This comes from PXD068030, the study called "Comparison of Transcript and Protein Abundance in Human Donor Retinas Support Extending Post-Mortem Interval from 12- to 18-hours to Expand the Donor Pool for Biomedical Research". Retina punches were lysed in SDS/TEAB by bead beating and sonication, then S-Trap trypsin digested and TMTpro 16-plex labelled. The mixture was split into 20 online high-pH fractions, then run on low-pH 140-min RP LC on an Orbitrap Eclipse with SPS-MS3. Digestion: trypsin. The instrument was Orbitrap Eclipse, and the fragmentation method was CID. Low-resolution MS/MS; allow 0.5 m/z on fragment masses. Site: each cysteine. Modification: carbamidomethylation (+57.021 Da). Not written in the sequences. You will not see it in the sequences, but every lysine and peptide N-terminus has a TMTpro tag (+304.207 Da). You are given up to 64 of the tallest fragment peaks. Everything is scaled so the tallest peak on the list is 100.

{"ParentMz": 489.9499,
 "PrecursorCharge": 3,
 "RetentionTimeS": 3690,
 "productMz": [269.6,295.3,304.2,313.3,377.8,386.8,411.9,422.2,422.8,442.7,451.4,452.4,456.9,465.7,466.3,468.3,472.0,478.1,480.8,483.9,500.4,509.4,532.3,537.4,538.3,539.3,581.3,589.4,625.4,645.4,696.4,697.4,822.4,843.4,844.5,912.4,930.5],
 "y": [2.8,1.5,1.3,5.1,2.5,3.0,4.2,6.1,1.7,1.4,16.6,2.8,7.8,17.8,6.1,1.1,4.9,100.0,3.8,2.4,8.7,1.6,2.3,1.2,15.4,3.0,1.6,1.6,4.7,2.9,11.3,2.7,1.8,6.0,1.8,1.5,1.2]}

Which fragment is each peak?
451.4 -> y1 +K; 538.3 -> y2 +S; 269.6 -> y2 2+; 625.4 -> y3 +S; 313.3 -> y3 2+; 386.8 -> y4 2+ +F; 468.3 -> b1 +Y; 581.3 -> b2 +L; 696.4 -> b3 +D; 843.4 -> b4 +F; 422.2 -> b4 2+; 930.5 -> b5 +S; 465.7 -> b5 2+; 377.8 -> y4-H2O 2+; 456.9 -> b5-H2O 2+; 500.4 -> b6-H2O 2+; 483.9 -> prec-H2O 3+; 452.4 -> y1 iso1; 539.3 -> y2 iso1; 697.4 -> b3 iso1; 844.5 -> b4 iso1

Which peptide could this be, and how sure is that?
YLDFSSK
Est. probability: 0.99

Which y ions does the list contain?
y1, y2, y3 and y4.

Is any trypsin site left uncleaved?
The peptide contains none.

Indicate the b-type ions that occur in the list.
b1, b2, b3, b4 and b5.

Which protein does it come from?
Peripherin-2 (PRPH2, P23942), residues 184 to 190.